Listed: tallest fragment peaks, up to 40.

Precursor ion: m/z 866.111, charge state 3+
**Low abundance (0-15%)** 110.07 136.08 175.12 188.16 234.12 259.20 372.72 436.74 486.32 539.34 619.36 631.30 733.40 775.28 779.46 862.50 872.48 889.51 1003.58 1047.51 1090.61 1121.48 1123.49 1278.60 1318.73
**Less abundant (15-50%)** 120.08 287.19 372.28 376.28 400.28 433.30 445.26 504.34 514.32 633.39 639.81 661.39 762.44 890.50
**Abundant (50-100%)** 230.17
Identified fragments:
y1: 376.28
y2: 433.30
y3: 504.34
y4: 619.36
y5: 733.40
y6: 889.51
y6(2+): 445.26
y9: 1278.60
y9(2+): 639.81
b1: 287.19
b2: 400.28
b3: 514.32
b4: 661.39
b5: 762.44
b6: 890.50
b7: 1003.58
b8: 1090.61
b10: 1318.73
y6-NH3(2+): 436.74
y9-NH3(2+): 631.30
b6-H2O: 872.48
a1: 259.20
a2: 372.28
a3: 486.32
a4: 633.39
a6: 862.50
imm(F): 120.08
cleaved tag: 230.17
Proposed peptides:
  [+229.1629]-GINFTQLSIDNC[+57.0215]DRNDAGK[+229.1629]: confident, 99%
Modified residues: a TMT 6/10/11-plex tag on the N-terminus, carbamidomethylation on C12 and a TMT 6/10/11-plex tag on K19
Molecular formula: C103[13C]8H180N30[15N]2O37S
Monoisotopic mass: 2595.3117 Da
Cleavages seen: 15 of 18
Observed mass: 2595.311 Da

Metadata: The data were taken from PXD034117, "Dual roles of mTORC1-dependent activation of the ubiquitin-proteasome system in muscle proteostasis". The sample was obtained from Mus musculus. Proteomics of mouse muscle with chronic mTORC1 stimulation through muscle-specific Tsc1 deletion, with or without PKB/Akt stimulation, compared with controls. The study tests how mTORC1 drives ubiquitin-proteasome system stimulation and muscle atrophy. The protein sample was treated with trypsin for digestion. The mass spectrometer used for acquisition was Q Exactive HF.